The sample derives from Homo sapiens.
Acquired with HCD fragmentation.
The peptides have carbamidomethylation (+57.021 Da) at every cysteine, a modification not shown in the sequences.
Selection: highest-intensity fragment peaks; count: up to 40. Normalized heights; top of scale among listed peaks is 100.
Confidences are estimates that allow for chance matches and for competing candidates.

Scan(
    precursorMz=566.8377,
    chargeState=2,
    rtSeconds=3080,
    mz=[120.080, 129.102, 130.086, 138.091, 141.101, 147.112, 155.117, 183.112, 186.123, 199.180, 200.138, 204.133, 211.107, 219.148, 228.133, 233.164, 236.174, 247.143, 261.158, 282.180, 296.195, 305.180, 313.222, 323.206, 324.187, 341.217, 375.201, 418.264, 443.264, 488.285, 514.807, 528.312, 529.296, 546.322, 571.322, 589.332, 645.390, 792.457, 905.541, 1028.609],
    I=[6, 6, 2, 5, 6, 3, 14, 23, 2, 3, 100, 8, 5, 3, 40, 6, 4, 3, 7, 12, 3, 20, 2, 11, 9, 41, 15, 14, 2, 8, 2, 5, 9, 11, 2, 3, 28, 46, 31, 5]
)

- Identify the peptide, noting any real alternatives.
  NLLFVQITGK
Confidence: confident

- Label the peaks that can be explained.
  y1 = 147.112, y2 = 204.133, y3 = 305.180, y4 = 418.264, y5 = 546.322, y6 = 645.390, y7 = 792.457, y8 = 905.541, b2 = 228.133, b3 = 341.217, b4 = 488.285, y1-H2O = 129.102, y1-NH3 = 130.086, y2-H2O = 186.123, y5-H2O = 528.312, y5-NH3 = 529.296, b2-NH3 = 211.107, b3-H2O = 323.206, b3-NH3 = 324.187, a2 = 200.138, a3 = 313.222, internal FV-CO = 219.148, internal LF-CO = 233.164, internal FV = 247.143, internal LF = 261.158, internal FVQ = 375.201, imm(F) = 120.080

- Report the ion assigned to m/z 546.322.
  m/z 546.322 is due to y5, that is, the last 5 residues (QITGK), charge 1+.